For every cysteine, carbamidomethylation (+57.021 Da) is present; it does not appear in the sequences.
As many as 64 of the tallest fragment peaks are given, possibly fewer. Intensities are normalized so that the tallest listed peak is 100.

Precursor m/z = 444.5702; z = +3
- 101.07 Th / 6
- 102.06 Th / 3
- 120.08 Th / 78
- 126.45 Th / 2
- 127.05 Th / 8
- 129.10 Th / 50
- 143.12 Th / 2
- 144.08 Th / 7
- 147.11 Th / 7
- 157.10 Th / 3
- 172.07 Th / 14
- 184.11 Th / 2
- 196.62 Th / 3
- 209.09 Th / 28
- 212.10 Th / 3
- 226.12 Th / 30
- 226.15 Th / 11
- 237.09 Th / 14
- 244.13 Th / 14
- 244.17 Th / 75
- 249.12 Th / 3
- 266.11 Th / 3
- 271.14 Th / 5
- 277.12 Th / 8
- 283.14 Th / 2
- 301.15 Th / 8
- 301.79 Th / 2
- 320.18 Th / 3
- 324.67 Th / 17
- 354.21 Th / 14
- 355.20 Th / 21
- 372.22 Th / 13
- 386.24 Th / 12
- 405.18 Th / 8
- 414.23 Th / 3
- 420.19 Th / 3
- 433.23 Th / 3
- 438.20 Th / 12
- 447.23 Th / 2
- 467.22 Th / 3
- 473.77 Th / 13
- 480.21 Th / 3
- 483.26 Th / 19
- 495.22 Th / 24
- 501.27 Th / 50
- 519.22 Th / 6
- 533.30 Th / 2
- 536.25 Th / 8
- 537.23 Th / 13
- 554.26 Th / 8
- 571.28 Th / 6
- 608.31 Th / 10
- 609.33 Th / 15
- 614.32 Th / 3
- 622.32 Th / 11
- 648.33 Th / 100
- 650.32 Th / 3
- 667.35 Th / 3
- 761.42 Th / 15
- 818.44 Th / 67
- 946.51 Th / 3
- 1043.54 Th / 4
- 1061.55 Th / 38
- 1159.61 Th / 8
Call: NGVDKGIFEQPK
Probability correct: 0.99
Mods: none; Chemical formula: C59H94N16O19; Monoisotopic mass: 1330.6881 Da; Precursor error: +0.5 ppm; Bonds covered: 11 of 11; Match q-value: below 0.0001; Organism: Sordaria macrospora; Measured neutral mass: 1330.689 Da; Residues whose order the peaks leave open: none
Ions assigned: {"y1": 147.11, "y2": 244.17, "y3": 372.22, "y4": 501.27, "y5": 648.33, "y5^2": 324.67, "y6": 761.42, "y7": 818.44, "y8^2": 473.77, "y9": 1061.55, "y11^2": 609.33, "b2": 172.07, "b3": 271.14, "b6": 571.28, "y1-H2O": 129.10, "y2-H2O": 226.15, "y3-H2O": 354.21, "y3-NH3": 355.20, "y4-H2O": 483.26, "y9-H2O": 1043.54, "b5-NH3^2": 249.12, "b6-NH3": 554.26, "a2": 144.08, "int. GV": 157.10, "int. QP": 226.12, "int. DK": 244.13, "int. FE": 277.12, "int. DKG": 301.15, "int. FEQ": 405.18, "int. DKGI": 414.23, "int. GIFE": 447.23, "imm Q": 101.07, "imm E": 102.06, "imm F": 120.08}

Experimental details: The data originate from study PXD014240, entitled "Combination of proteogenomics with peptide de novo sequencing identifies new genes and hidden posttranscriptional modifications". The specimen is from Sordaria macrospora. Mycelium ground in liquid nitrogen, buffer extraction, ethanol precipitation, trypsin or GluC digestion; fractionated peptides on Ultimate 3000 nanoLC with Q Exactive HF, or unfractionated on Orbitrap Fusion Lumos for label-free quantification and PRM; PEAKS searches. Experimental condition: strain: R19027 (wild type); genotype: wild type; genome: PRJNA391581; material: mycelium; time: 7 days; medium: BMM liquid medium; method: trypsin digestion, pH 8. The proteins were cleaved with trypsin.